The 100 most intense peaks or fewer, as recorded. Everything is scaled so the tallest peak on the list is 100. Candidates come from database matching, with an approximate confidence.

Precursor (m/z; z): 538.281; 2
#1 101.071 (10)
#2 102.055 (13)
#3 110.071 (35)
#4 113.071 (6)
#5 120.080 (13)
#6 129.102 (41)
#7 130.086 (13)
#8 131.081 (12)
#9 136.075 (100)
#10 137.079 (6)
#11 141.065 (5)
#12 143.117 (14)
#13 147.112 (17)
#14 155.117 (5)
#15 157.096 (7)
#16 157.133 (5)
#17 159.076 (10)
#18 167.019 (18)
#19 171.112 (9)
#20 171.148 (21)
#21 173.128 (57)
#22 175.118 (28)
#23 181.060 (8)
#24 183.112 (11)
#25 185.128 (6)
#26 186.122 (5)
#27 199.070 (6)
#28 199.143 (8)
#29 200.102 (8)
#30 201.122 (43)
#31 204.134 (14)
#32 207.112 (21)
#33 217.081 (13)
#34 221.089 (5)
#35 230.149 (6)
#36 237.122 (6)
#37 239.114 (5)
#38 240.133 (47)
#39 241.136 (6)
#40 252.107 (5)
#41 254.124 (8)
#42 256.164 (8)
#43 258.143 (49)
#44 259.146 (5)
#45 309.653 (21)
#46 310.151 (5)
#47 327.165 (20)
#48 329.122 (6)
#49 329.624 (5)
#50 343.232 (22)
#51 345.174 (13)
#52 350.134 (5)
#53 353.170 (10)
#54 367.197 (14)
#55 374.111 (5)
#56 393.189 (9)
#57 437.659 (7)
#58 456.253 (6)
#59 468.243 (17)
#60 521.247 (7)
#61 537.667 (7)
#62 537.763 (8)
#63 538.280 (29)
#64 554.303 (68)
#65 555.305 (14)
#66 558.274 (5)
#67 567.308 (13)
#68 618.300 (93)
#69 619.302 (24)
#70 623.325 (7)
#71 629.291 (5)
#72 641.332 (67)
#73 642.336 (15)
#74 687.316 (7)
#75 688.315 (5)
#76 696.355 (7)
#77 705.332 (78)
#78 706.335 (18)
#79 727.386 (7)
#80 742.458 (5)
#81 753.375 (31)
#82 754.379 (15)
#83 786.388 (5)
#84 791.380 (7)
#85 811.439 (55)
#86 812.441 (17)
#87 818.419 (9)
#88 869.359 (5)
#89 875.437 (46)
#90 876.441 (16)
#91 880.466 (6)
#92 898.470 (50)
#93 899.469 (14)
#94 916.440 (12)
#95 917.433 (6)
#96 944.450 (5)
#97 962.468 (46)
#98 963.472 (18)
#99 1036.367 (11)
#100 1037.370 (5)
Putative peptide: ISGLSPQAM[+15.9949]R
Probability: 99%
Elemental formula: C44H78N14O15S; Intensity explained: 57%; Backbone bonds with an ion: 8 of 9; Protein's organism: Vibrio cholerae; Stretches of unproven order: A8-M9
What each peak is:
ion	m/z
y1+	175.118
y3+	393.189
y4+	521.247
y5+	618.300
y5++	309.653
y6+	705.332
y6++	353.170
y7+	818.419
y8+	875.437
y9+	962.468
b2+	201.122
b3+	258.143
y5-CH4SO+	554.303
y6-CH4SO+	641.332
y6-H2O+	687.316
y8-CH4SO+	811.439
y9-CH4SO+	898.470
y9-H2O+	944.450
b2-H2O+	183.112
b3-H2O+	240.133
a2+	173.128
a3+	230.149
p++	538.280
internal-SGLS	345.174
immonium Q	101.071
b3-H2O+ isotope	241.136
b3+ isotope	259.146
y5-CH4SO+ isotope	555.305
y5+ isotope	619.302
y6-CH4SO+ isotope	642.336
y6-H2O+ isotope	688.315
y6+ isotope	706.335
y8-CH4SO+ isotope	812.441
y8+ isotope	876.441
y9-CH4SO+ isotope	899.469
y9+ isotope	963.472

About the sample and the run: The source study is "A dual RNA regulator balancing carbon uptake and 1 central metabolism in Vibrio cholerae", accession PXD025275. The biological source of the sample is Vibrio cholerae O1 biovar El Tor str. N16961. Anti-FLAG co-immunoprecipitation from mid-log LB cultures; SP3 cleanup, reduction, alkylation, trypsin digestion; nanoLC on Acclaim PepMap C18 (50 cm) coupled to Q Exactive Plus; Proteome Discoverer SequestHT search. The protein sample was treated with trypsin for digestion. Instrument: Q Exactive Plus, HCD.